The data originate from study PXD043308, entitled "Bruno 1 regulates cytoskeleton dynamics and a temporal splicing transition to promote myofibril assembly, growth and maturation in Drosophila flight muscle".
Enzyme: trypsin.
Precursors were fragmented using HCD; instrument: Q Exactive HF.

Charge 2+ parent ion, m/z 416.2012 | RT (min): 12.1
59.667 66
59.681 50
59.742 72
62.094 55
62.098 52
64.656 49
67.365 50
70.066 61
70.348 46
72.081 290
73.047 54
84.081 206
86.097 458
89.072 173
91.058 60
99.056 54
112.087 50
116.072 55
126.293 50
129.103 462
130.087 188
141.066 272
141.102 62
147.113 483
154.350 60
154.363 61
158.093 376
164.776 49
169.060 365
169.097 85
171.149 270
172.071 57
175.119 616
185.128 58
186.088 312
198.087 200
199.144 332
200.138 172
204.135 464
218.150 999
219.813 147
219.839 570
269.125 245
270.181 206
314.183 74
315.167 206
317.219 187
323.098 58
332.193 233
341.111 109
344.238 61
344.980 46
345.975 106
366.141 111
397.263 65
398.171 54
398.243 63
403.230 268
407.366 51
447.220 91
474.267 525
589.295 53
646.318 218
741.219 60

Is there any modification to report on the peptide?
Nope.

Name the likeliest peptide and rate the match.
ANGDAAQGK
Estimated probability: 99%

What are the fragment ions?
| m/z | ion |
|---|---|
| 84.08 | immonium K-NH3 |
| 129.10 | y1-H2O |
| 130.09 | y1-NH3 |
| 147.11 | y1 |
| 158.09 | a2 |
| 169.06 | b2-NH3 |
| 186.09 | b2 |
| 204.14 | y2 |
| 314.18 | y3-H2O |
| 315.17 | y3-NH3 |
| 332.19 | y3 |
| 341.11 | b4-NH3 |
| 403.23 | y4 |
| 474.27 | y5 |
| 589.30 | y6 |
| 646.32 | y7 |

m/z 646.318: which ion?
That's y7 at m/z 646.318, in other words the last 7 residues (GDAAQGK), charge 1+.

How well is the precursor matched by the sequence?
Calculated m/z 416.2014 implies an error of -0.5 ppm.